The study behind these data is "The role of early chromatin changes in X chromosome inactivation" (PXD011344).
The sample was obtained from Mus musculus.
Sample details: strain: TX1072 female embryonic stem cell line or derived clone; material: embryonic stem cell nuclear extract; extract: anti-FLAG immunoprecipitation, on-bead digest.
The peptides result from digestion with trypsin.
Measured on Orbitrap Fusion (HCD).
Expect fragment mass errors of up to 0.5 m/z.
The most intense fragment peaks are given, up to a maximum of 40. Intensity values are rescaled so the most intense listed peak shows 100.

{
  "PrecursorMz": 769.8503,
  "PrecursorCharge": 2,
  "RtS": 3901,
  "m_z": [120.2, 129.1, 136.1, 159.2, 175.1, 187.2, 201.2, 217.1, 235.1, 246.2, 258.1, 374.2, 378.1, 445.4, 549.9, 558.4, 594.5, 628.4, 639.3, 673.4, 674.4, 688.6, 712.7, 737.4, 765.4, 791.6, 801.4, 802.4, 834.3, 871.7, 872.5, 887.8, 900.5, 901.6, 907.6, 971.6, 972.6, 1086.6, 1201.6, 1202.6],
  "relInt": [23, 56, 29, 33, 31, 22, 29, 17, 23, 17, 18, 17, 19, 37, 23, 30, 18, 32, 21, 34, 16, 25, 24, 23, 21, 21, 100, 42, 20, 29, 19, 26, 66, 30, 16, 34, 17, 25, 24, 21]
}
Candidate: SCFDDAVQDIAQAR (prob. 0.95)
Chemical formula: C63H99N19O24S | Calculated monoisotopic mass: 1537.6831 Da | Precursor error: +1.9 ppm | Matched intensity: 52% | Backbone bonds with an ion: 11 of 13 | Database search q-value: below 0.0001 | Observed mass: 1537.686 Da | Residues the ladder does not order: S1-F3
Explained peaks: 175.1 y1 | 246.2 y2 | 374.2 y3 | 445.4 y4 | 558.4 y5 | 673.4 y6 | 801.4 y7 | 900.5 y8 | 971.6 y9 | 1086.6 y10 | 1201.6 y11 | 639.3 b6 | 120.2 imm. F | 674.4 y6 isotope | 802.4 y7 isotope | 901.6 y8 isotope | 972.6 y9 isotope | 1202.6 y11 isotope